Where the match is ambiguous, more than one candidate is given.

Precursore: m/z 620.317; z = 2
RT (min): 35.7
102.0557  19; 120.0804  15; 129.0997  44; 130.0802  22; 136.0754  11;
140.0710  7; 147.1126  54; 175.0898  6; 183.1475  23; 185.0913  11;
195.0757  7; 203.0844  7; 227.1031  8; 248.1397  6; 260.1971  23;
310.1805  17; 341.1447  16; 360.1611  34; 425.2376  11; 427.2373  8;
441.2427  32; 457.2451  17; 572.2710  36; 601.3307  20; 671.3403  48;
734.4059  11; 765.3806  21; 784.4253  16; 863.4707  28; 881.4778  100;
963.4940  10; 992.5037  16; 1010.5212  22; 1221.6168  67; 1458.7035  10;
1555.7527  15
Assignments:
y1 +K	147.11
y2 +Y	310.18
y3 +F	457.25
y4 +D	572.27
y5 +V	671.34
y6 +I	784.43
y7 +P	881.48
y7 2+	441.24
y8 +E	1010.52
y7-H2O	863.47
y8-H2O	992.50
b3-H2O	341.14
b7-H2O	765.38
internal EP	227.10
internal PIVD	425.24
immonium E	102.06
immonium F	120.08
immonium Y	136.08
Best match: QTEPIVDFYK - very high, 99%
Monoisotopic mass: 1238.6183 Da; Bonds covered: 8 of 9; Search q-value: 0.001; Neutral mass: 1238.619 Da

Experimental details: Protein digestion was performed with trypsin.